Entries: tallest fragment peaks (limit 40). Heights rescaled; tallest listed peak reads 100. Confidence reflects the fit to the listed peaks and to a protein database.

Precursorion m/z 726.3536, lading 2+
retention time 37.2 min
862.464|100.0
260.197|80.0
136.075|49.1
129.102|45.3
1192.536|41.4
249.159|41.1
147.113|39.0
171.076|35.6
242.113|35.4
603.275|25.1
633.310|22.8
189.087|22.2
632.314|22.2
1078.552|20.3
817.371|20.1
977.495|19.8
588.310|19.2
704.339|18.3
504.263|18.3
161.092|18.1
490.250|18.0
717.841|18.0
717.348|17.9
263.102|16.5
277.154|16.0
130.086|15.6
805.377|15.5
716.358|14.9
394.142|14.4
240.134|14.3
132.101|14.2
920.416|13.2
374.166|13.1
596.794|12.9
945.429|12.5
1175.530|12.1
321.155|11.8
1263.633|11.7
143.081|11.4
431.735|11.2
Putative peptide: STANTDPFKDDLK [99%]
Elemental formula: C62H98N16O24
Mass error: -0.9 ppm
Intensity explained: 59%
Cleavages seen: 8 of 12
Peaks accounted for: 129.10 y1-H2O+, 130.09 y1-NH3+, 147.11 y1+, 161.09 a2+, 171.08 b2-H2O+, 189.09 b2+, 242.11 b3-H2O+, 260.20 y2+, 374.17 b4+, 431.74 y7++, 490.25 y4+, 596.79 y10++, 603.28 int(PFKDD), 632.31 y11++, 716.36 int(PFKDDL), 717.35 parent-H2O++, 717.84 parent-NH3++, 862.46 y7+, 945.43 b9-NH3+, 977.50 y8+

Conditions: The material is from Homo sapiens. Acquired with HCD fragmentation.